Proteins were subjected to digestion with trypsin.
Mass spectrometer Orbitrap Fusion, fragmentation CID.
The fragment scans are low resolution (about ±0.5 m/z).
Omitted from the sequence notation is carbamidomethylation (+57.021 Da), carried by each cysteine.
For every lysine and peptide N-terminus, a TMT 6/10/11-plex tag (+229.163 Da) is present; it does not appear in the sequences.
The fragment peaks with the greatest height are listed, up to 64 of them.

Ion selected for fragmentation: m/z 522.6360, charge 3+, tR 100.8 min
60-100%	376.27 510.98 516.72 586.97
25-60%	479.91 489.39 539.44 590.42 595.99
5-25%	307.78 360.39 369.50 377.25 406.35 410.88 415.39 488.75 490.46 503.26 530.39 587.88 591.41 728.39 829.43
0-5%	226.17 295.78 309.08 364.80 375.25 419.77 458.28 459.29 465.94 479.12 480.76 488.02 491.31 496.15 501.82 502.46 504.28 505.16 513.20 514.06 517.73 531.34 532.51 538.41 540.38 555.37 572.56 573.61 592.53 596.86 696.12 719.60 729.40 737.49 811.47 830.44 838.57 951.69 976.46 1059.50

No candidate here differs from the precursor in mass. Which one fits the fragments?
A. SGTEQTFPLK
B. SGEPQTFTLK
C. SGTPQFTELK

B
The counts of b and y ions that match are 3 for A, 14 for B and 6 for C.

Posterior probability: 99%
Interpreted peaks: 376.27 [y1], 489.39 [y2], 590.42 [y3], 295.78 [y3 2+], 737.49 [y4], 838.57 [y5], 419.77 [y5 2+], 503.26 [b3], 728.39 [b5], 364.80 [b5 2+], 829.43 [b6], 415.39 [b6 2+], 976.46 [b7], 488.75 [b7 2+], 539.44 [b8 2+], 595.99 [b9 2+], 410.88 [y5-H2O 2+], 811.47 [b6-H2O], 406.35 [b6-H2O 2+], 479.91 [b7-H2O 2+], 530.39 [b8-H2O 2+], 586.97 [b9-H2O 2+], 516.72 [parent-H2O 3+], 377.25 [y1 iso1], 490.46 [y2 iso1], 504.28 [b3 iso1], 591.41 [y3 iso1], 729.40 [b5 iso1], 830.44 [b6 iso1]